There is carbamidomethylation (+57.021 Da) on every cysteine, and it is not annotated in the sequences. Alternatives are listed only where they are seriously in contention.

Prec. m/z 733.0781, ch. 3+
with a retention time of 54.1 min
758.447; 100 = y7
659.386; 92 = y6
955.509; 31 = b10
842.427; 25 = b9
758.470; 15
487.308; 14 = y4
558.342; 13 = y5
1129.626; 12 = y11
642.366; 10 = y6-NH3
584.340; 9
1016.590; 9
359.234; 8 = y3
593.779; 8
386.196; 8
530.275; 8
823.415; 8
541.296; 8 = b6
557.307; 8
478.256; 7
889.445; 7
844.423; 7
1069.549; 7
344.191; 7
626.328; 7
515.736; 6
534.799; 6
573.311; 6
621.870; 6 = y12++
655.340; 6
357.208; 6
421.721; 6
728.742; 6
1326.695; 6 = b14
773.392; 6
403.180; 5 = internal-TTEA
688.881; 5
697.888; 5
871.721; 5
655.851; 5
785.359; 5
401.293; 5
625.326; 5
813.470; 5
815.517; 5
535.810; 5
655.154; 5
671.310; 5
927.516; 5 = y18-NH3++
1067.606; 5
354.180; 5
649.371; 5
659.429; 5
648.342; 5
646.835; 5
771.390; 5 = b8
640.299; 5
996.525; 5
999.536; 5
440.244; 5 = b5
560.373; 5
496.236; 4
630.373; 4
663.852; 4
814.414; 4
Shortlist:
1) APSALTTEAIINSGLVTAQALR (confidence 99%)
Formula: C95H165N27O32 | Mass error: +0.5 ppm | Share of listed intensity explained: 54% | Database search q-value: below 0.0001 | Protein: 4-hydroxythreonine-4-phosphate dehydrogenase (pdxA, Q9A7N4) | Location: 175-196 | Protein's organism: Caulobacter vibrioides | Neutral mass: 2196.212 Da | Stretches of unproven order: A1-L5, T7-E8, N12-G14, A20-R22

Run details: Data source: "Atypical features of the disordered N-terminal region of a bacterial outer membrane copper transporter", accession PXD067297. Sampled organism(s): Caulobacter vibrioides NA1000. Experimental condition: strain: NA1000; medium: PYE. Protease used: trypsin. Measured on timsTOF Pro.